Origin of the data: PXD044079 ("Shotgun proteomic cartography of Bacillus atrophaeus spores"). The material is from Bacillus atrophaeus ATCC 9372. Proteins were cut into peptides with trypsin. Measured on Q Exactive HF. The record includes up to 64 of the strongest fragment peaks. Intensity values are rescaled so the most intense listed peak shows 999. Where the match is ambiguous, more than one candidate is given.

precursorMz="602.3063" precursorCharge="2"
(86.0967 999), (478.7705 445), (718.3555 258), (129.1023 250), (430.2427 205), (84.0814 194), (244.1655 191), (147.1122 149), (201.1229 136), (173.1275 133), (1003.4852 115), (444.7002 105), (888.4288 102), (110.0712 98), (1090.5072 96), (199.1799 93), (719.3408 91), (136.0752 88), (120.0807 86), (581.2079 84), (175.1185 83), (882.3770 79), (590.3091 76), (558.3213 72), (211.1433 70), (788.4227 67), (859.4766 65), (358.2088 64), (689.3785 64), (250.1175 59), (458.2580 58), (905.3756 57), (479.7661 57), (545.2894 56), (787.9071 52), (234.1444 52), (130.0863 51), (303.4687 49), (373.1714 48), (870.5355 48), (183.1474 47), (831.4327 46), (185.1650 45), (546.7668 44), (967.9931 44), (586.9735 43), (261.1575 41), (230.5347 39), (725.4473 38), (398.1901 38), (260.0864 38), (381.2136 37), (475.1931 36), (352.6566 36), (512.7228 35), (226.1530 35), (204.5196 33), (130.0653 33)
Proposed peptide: LSN(deam)GIC(cam)SLNPK
Reliability: 98%
PTMs: deamidation on N3 and carbamidomethylation on C6
Theoretical neutral mass: 1202.5965 Da
Mass error: +1.3 ppm
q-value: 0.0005
Species: Bacillus atrophaeus
Neutral mass: 1202.598 Da
Labelled peaks: 147.1122 (y1), 244.1655 (y2), 358.2088 (y3), 558.3213 (y5), 718.3555 (y6), 831.4327 (y7), 1003.4852 (y9), 1090.5072 (y10), 201.1229 (b2), 373.1714 (b4), 129.1023 (y1-H2O), 130.0863 (y1-NH3), 226.1530 (y2-H2O), 173.1275 (a2), 260.0864 (int. SN(deam)G), 475.1931 (int. C(cam)SLN), 84.0814 (K-NH3 immonium), 86.0967 (L/I immonium)